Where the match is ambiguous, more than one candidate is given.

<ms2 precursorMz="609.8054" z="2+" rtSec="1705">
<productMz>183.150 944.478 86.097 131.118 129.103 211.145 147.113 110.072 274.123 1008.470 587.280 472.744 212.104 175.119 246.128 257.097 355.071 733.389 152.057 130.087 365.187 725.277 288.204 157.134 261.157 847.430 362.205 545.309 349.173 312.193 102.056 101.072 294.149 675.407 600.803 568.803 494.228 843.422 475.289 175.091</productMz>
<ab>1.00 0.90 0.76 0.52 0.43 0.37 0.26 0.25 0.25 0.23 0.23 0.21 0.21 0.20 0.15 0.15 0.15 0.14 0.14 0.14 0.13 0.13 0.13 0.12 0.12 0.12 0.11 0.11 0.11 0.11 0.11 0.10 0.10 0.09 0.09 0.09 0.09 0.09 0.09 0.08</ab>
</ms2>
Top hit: PLTDAQVEAM[+15.9949]K
Confidence: 95%
Modifications: oxidation on M10
Mass error: +0.0 ppm
Bonds covered: 6 of 10
From protein: Symplekin (SYMPK, Q92797)
Organism: Homo sapiens
Neutral mass: 1217.596 Da
Fragment assignments: y1 = 147.113, y2 = 294.149, y3 = 365.187, y4 = 494.228, y9 = 1008.470, b2 = 211.145, b3 = 312.193, y1-H2O = 129.103, y1-NH3 = 130.087, y8-CH4SO = 843.422, a2 = 183.150, precursor-H2O 2+ = 600.803, imm L/I = 86.097, imm Q = 101.072, imm E = 102.056
Likely co-fragmented peptide: LC[+57.0215]PNSTGAEIR (2+, m/z 609.30): y1 = 175.119, b2 = 274.123, y2 = 288.204, y5 = 545.309, y7 = 733.389, y8 = 847.430, y9 = 944.478

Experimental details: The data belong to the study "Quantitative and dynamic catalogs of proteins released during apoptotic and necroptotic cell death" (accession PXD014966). Source organism: Homo sapiens. Sample conditions: time: 1 h; method: label-free. Digestion of the proteins employed trypsin. Fragmentation = HCD.